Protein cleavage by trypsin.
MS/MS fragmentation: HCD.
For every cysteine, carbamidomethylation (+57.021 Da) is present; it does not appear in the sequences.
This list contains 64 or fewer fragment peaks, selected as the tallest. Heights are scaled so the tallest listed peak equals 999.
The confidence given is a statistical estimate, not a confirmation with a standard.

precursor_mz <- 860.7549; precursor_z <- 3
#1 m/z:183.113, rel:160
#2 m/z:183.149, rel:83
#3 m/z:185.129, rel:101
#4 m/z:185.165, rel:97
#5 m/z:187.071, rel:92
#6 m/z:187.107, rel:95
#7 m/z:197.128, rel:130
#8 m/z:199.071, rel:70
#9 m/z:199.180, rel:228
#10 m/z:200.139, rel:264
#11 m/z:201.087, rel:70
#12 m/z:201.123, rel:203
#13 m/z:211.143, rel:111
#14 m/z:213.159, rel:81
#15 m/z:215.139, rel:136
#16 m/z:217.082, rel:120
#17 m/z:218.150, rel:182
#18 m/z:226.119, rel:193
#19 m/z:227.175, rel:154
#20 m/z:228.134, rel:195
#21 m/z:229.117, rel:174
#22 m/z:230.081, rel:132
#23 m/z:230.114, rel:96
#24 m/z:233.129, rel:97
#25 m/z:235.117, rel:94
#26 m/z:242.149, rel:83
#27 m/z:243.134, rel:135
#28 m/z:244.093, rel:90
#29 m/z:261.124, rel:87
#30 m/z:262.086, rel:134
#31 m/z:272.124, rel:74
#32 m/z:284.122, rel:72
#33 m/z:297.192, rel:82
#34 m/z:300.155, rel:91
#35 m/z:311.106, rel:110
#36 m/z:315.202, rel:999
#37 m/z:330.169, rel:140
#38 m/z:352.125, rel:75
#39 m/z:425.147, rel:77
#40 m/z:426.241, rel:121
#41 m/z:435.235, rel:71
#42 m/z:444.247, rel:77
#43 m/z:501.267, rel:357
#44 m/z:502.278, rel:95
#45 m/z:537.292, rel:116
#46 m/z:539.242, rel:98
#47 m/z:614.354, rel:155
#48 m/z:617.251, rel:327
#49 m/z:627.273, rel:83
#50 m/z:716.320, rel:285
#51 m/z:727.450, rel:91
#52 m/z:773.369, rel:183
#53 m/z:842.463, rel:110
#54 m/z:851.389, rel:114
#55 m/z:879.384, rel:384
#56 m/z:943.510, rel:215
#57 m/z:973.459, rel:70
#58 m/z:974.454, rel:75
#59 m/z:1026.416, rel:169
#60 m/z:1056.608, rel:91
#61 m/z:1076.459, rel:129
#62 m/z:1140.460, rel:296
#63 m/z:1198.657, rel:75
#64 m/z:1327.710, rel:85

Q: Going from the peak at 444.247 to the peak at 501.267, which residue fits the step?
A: The step is 57.020; glycine (G) has residue mass 57.021 and matches it.

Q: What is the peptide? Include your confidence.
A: TDREDVYM(ox)NIEAALTDLIGEPAK, confident

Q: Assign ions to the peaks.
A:
* 185.129 = int AL
* 187.071 = int GE
* 197.128 = int LT-H2O
* 199.071 = b2-H2O
* 199.180 = int LI-CO
* 200.139 = y2-H2O
* 201.087 = int EA
* 201.123 = y2-NH3
* 215.139 = int LT
* 217.082 = b2
* 218.150 = y2
* 227.175 = int LI
* 228.134 = int NI
* 229.117 = int DL
* 243.134 = int IE
* 262.086 = int M(ox)N
* 272.124 = int EAA
* 284.122 = int GEP
* 297.192 = y3-H2O
* 300.155 = int IGE
* 311.106 = int YM(ox)
* 315.202 = y3
* 425.147 = int YM(ox)N
* 444.247 = y4
* 501.267 = y5
* 614.354 = y6
* 617.251 = b5
* 627.273 = b10^2
* 716.320 = b6
* 842.463 = y8
* 851.389 = a7
* 879.384 = b7
* 943.510 = y9
* 1026.416 = b8
* 1076.459 = b9-CH4SO
* 1140.460 = b9
* 1198.657 = y12
* 1327.710 = y13

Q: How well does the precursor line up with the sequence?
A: That is an error of +0.1 ppm, since the calculated m/z is 860.7548.

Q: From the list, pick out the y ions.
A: y2, y3, y4, y5, y6, y8, y9, y12 and y13.

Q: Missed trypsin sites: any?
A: 1, C-terminal to R3.

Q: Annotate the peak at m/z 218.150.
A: m/z 218.150 is assigned as y2, that is, the last 2 residues (AK), charge 1+.